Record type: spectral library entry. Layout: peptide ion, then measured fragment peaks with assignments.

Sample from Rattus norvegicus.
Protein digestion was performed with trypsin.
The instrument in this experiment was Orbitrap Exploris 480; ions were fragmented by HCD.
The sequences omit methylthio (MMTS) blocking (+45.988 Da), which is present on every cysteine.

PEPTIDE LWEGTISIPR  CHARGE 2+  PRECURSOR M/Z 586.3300
| 110.071 | 11.6 |;
| 120.081 | 46.2 |;
| 129.102 | 14.7 |;
| 130.066 | 7.0 |;
| 130.086 | 5.8 |;
| 132.081 | 7.6 |;
| 136.076 | 25.3 |;
| 141.102 | 48.3 |;
| 147.113 | 13.0 |;
| 159.092 | 10.9 | (immonium W);
| 171.113 | 6.8 |;
| 175.119 | 10.3 | (y1);
| 177.103 | 4.6 |;
| 181.097 | 3.8 |;
| 182.081 | 3.4 |;
| 185.165 | 31.2 |;
| 187.087 | 10.2 |;
| 187.144 | 7.1 |;
| 191.118 | 4.7 |;
| 199.108 | 5.2 |;
| 199.180 | 5.0 |;
| 201.123 | 13.9 |;
| 207.113 | 3.9 |;
| 213.160 | 42.5 |;
| 215.139 | 11.2 |;
| 229.118 | 8.3 |;
| 233.164 | 5.1 |;
| 255.147 | 4.6 | (y2-NH3);
| 272.175 | 42.6 | (y2);
| 283.144 | 3.9 |;
| 286.142 | 3.7 |;
| 294.181 | 8.5 |;
| 300.171 | 30.5 | (b2);
| 316.129 | 5.1 |;
| 326.246 | 4.4 |;
| 385.256 | 3.8 | (y3);
| 472.288 | 15.2 | (y4);
| 485.238 | 3.3 |;
| 515.329 | 7.1 |;
| 521.275 | 3.8 | (y9-NH3^2);
| 555.269 | 4.3 |;
| 568.278 | 5.8 |;
| 613.314 | 3.2 |;
| 616.380 | 9.7 |;
| 617.340 | 4.7 |;
| 631.341 | 17.8 |;
| 662.350 | 7.1 |;
| 686.423 | 7.1 | (y6);
| 687.419 | 7.5 |;
| 702.381 | 7.3 |;
| 704.366 | 6.4 |;
| 707.384 | 3.4 |;
| 727.400 | 3.7 |;
| 743.441 | 51.8 | (y7);
| 845.481 | 54.3 |;
| 849.442 | 9.4 |;
| 854.470 | 12.5 | (y8-H2O);
| 872.483 | 100.0 | (y8);
| 910.461 | 4.2 |;
| 958.566 | 29.9 |;
| 968.523 | 3.5 |;
| 1012.503 | 9.1 |;
| 1014.523 | 3.6 |;
| 1058.566 | 8.8 | (y9)
Probability correct: 99%